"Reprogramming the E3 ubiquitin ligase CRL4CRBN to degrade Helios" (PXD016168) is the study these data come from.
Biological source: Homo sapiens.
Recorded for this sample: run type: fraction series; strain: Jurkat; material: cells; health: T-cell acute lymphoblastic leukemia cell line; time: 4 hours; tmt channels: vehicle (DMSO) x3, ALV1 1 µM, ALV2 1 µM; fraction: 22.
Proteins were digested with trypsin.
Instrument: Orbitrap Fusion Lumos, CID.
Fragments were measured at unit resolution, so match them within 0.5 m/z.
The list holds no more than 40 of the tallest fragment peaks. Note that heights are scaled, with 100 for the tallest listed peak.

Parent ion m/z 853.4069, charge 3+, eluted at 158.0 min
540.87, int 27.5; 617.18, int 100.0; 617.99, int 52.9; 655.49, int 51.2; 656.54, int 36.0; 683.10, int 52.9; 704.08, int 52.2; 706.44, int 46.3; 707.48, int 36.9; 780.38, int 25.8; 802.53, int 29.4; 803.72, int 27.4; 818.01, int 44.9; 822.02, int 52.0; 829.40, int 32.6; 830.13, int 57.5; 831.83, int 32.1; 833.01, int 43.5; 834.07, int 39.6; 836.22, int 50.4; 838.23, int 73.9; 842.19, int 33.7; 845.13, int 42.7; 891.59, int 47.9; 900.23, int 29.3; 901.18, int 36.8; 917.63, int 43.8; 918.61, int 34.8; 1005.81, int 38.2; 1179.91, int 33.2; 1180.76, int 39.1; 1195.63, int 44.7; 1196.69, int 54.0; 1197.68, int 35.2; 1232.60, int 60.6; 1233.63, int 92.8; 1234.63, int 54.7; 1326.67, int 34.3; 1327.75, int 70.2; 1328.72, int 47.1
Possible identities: {"(tmt)-VNIVFN(deam)YDMPEDSDTYLHR": "toss-up", "(tmt)-VN(deam)IVFNYDMPEDSDTYLHR": "long shot"}
These differ only in where the modification sits.
Interpreted peaks (best match): 617.18 y(10)²⁺, 1232.60 y(10), 655.49 b(4), 891.59 y(7), 1195.63 b(8), 917.63 b(6), 1326.67 b(9), 802.53 b(5), 540.87 b(7)²⁺